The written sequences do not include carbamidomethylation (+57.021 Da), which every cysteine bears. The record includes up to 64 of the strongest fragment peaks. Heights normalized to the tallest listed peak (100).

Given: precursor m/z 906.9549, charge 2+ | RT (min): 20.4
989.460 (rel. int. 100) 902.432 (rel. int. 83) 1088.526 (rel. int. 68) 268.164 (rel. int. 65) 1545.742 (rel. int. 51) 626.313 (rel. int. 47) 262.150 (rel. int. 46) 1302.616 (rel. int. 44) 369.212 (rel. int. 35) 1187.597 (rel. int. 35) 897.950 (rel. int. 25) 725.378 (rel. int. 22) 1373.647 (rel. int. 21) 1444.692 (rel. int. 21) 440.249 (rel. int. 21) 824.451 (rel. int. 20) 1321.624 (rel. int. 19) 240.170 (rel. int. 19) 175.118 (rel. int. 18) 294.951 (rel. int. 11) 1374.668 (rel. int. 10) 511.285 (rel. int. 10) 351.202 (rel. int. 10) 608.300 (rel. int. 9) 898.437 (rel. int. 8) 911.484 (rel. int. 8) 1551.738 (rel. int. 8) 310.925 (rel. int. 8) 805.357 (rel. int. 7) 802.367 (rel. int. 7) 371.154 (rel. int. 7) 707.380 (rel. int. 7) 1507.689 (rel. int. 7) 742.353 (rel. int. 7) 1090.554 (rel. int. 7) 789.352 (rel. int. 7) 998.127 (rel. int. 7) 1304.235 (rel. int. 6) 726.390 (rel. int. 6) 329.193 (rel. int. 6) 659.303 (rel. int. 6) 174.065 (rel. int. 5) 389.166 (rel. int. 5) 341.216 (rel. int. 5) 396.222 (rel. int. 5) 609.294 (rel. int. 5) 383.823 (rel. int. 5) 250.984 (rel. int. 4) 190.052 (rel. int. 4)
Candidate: (+42.01)-PKTAADVVSPGANSVDSR, probability 98%
Modifications: acetylation on the N-terminus
Calculated mass: 1811.9014 Da
Precursor error: -3.4 ppm
Intensity explained: 85%
Bond coverage: 10 of 17
Source protein: OTU domain-containing protein 4 (OTUD4, Q01804)
Organism: Homo sapiens
Precursor neutral mass: 1811.895 Da
Peak assignments: y1+ +R 175.118 | y2+ +S 262.150 | y9+ 902.432 | y10+ +S 989.460 | y11+ +V 1088.526 | y12+ +V 1187.597 | y13+ +D 1302.616 | y14+ +A 1373.647 | y15+ +A 1444.692 | y16+ +T 1545.742 | b2+ +(+42.01)-PK 268.164 | b3+ +T 369.212 | b4+ +A 440.249 | b5+ +A 511.285 | b6+ +D 626.313 | b7+ +V 725.378 | b8+ +V 824.451 | b9+ +S 911.484 | b16+ 1551.738 | y6-H2O+ 659.303 | b3-H2O+ 351.202 | b6-H2O+ 608.300 | b6-NH3+ 609.294 | b7-H2O+ 707.380 | a2+ 240.170 | a3+ 341.216 | prec-H2O++ 897.950 | prec-NH3++ 898.437 | int. SVDS 389.166

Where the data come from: In terms of species, the sample is from Homo sapiens. The sample: run type: fraction series; strain: Jurkat; material: cell lysate; extract: ubiquitinated peptides (COFRADIC enrichment); method: Q Exactive. MS/MS fragmentation: HCD.